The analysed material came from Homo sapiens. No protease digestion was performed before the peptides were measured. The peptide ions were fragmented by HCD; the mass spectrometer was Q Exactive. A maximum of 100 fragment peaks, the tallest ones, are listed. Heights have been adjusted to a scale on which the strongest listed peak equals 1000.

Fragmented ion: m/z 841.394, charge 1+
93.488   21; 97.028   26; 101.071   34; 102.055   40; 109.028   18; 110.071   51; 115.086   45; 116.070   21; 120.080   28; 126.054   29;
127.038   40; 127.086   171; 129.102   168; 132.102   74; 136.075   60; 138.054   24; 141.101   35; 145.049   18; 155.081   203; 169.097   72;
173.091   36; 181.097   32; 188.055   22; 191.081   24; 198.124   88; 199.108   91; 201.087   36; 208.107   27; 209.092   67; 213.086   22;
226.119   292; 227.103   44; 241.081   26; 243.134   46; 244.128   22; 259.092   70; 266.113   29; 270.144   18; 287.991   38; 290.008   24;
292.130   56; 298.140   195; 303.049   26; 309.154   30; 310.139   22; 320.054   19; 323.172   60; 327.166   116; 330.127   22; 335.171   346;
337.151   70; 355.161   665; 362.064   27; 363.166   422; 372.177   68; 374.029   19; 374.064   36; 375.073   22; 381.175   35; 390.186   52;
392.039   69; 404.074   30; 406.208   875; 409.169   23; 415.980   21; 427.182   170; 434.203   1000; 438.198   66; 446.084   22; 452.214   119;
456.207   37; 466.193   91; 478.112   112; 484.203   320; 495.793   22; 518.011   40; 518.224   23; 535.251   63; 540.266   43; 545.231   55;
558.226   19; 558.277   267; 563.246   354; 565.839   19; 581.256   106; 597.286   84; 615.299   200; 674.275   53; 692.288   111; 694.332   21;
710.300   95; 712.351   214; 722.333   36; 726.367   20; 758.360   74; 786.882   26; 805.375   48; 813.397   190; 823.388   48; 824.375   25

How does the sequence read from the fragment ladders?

The neutral mass of the precursor (m/z 841.394, 1+) is 840.387 Da.

y series (read from the C-terminus; start 19.018, water plus a proton):
y1 132.102: +113.084 = L/I
y3 390.186: +258.084 = maybe E + E
y5 558.277: +168.091 = tentatively A + P, order unknown
y6 615.299: +57.022 = G
y7 712.351: +97.052 = P
Whole peptide (MH+) minus the last y ion: 129.04 = E

b fragments, read from the N-terminus, starting with one proton (1.007):
b2 227.103: +226.096 = tentatively E + P, order unknown
b4 381.175: +154.072 = tentatively G + P, order unknown
b5 452.214: +71.039 = A
b6 581.256: +129.042 = E
b7 710.300: +129.044 = E
From the end of the b ladder to the whole peptide (MH+, less water): 113.08 = L/I

Across the two ladders, b 381.175 to the complement of y 558.277: 97.05 = P

With a calculated mass of 840.387 Da, EPGPAEEL is the matched peptide. The mass differences alone cannot distinguish L from I.

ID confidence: very high, 99%
Fragment annotation:
mz,ion
102.055,a1
132.102,y1
199.108,a2
226.119,internal GPA
227.103,b2
243.134,y2-H2O
298.140,internal PAE
323.172,internal PGPA
330.127,internal AEE
355.161,internal GPAE
363.166,b4-H2O
372.177,y3-H2O
381.175,b4
390.186,y3
427.182,internal PAEE
434.203,b5-H2O
452.214,b5
540.266,y5-H2O
558.277,y5
563.246,b6-H2O
581.256,b6
597.286,y6-H2O
615.299,y6
692.288,b7-H2O
710.300,b7
712.351,y7
823.388,precursor-H2O